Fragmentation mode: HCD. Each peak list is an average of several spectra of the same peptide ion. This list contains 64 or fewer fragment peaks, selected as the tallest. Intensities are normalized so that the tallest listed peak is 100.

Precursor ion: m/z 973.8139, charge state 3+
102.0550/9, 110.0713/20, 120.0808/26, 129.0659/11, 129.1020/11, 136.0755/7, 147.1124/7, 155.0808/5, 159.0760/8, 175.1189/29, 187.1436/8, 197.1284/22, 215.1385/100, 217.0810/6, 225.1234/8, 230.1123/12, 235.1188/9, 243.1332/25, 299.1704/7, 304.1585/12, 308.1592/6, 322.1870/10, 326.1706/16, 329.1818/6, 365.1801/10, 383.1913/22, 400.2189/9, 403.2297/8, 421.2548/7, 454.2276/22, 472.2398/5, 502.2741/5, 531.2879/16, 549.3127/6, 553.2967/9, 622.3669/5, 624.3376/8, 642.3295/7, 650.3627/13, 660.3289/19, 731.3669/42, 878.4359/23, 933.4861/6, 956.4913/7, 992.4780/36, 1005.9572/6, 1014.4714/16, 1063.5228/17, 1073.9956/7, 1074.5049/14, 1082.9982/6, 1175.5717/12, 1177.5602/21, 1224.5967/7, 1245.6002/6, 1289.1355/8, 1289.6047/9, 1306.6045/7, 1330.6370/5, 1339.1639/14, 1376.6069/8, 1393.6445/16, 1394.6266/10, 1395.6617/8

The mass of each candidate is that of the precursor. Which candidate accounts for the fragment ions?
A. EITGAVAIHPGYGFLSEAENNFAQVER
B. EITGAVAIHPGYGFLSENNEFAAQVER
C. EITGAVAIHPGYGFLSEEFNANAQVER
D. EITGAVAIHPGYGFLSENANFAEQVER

D
b and y ions with a match: 15 for A, 16 for B, 15 for C and 18 for D.

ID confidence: 0.99
Marked peaks: a1 at 102.0550, immonium H at 110.0713, immonium F at 120.0808, int(GA) at 129.0659, immonium Y at 136.0755, int(PG) at 155.0808, int(TG) at 159.0760, y1 at 175.1189, a2 at 215.1385, int(SE) at 217.0810, b2-H2O at 225.1234, int(TGA) at 230.1123, int(HP) at 235.1188, b2 at 243.1332, int(GAVA) at 299.1704, y2 at 304.1585, int(AIH) at 322.1870, b3-H2O at 326.1706, int(TGAV) at 329.1818, b4-H2O at 383.1913, y3 at 403.2297, int(VAIH) at 421.2548, b5-H2O at 454.2276, b5 at 472.2398, y4 at 531.2879, b6-H2O at 553.2967, b7-H2O at 624.3376, y5 at 660.3289, y6 at 731.3669, y7 at 878.4359, y8 at 992.4780, y18-NH3²⁺ at 1005.9572, y18²⁺ at 1014.4714, y9 at 1063.5228, y19-H2O²⁺ at 1073.9956, y19-NH3²⁺ at 1074.5049, y19²⁺ at 1082.9982, y10 at 1177.5602, y22²⁺ at 1224.5967, y11 at 1306.6045, y25-NH3²⁺ at 1330.6370, y25²⁺ at 1339.1639, y12-NH3 at 1376.6069, y12 at 1393.6445, y12 isotope at 1394.6266